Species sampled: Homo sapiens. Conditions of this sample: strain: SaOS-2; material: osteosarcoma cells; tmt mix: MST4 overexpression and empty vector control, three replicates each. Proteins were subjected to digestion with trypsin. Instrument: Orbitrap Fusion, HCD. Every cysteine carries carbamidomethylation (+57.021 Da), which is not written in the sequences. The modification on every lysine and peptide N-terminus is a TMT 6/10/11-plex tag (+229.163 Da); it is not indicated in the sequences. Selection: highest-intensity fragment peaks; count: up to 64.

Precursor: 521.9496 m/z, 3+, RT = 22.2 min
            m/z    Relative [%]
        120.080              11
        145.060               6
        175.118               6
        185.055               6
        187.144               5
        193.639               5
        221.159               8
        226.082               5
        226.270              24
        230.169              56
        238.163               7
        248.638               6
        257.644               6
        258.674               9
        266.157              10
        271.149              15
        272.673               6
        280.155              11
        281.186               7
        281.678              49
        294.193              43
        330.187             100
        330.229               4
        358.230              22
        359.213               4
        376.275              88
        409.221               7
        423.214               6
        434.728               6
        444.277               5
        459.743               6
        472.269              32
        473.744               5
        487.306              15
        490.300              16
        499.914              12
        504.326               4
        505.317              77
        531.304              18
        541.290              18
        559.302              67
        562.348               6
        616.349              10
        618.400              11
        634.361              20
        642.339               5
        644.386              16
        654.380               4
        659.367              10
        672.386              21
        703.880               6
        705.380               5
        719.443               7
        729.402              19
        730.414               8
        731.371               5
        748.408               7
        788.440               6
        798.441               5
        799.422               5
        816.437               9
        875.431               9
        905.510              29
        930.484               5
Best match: QNSLGSNEEK (prob. 99%)
Modified residues: only the fixed ones
Monoisotopic mass: 1562.8306 Da
Mass error: -2.3 ppm
Matched intensity: 52%
Cleavages seen: 9 of 9
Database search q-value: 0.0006
Species: Homo sapiens
Measured neutral mass: 1562.827 Da
Residues the ladder does not order: none
Marked peaks:
376.275: y1 +K
505.317: y2 +E
634.361: y3 +E
748.408: y4 +N
358.230: b1 +Q
472.269: b2 +N
559.302: b3 +S
672.386: b4 +L
729.402: b5 +G
816.437: b6 +S
930.484: b7 +N
487.306: y2-18
616.349: y3-18
731.371: y4-17
409.221: y5-18^2
875.431: y6-17
541.290: b3-18
654.380: b4-18
798.441: b6-18
799.422: b6-17
330.229: a1
444.277: a2
531.304: a3
788.440: a6
145.060: internal GS
230.169: intact tag